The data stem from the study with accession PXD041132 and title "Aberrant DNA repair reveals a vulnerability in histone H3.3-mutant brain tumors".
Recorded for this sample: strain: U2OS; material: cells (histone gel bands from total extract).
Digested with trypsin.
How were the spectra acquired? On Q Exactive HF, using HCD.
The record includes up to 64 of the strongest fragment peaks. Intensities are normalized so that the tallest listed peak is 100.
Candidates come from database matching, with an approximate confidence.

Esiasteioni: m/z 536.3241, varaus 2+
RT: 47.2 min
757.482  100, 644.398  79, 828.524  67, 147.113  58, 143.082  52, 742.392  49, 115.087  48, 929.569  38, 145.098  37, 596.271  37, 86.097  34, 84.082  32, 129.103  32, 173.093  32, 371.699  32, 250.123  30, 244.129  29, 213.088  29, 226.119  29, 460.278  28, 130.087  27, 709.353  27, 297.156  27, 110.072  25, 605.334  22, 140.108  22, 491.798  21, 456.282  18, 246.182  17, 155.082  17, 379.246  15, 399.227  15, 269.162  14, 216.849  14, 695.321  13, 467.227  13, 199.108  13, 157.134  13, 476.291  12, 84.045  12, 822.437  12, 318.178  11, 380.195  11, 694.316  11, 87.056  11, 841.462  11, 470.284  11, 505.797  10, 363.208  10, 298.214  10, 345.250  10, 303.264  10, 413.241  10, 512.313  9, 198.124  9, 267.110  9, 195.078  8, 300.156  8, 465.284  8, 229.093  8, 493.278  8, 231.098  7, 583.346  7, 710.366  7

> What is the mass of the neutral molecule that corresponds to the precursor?
Mass (neutral) 1070.634 Da, computed as (m/z − 1.00728) × 2.

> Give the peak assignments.
757.482 (y6); 644.398 (y5); 828.524 (y7); 147.113 (y1); 143.082 (b2); 115.087 (a2); 929.569 (y8); 145.098 (int(AT-CO)); 86.097 (immonium L/I); 84.082 (immonium K-NH3); 129.103 (y1-H2O); 173.093 (int(AT)); 244.129 (b3); 226.119 (b3-H2O); 460.278 (y4); 130.087 (y1-NH3); 297.156 (b4-H2O); 491.798 (y9-H2O^2+); 456.282 (y8-H2O^2+); 246.182 (y2); 155.082 (int(AT-H2O)); 379.246 (y6^2+); 399.227 (int(K(prop)DV)); 298.214 (int(LK(prop))); 345.250 (y3); 413.241 (int(LK(prop)D)); 512.313 (int(LK(prop)DV)); 300.156 (int(K(prop)D)); 465.284 (y8^2+)

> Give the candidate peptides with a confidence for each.
  AATALK(prop)DVVK, 90%

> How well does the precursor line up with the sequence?
m/z calculated: 536.3241. Resulting error: +0.1 ppm.

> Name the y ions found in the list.
y1, y2, y3, y4, y5, y6, y7 and y8.

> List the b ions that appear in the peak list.
b2 and b3.

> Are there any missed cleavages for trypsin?
No missed cleavages.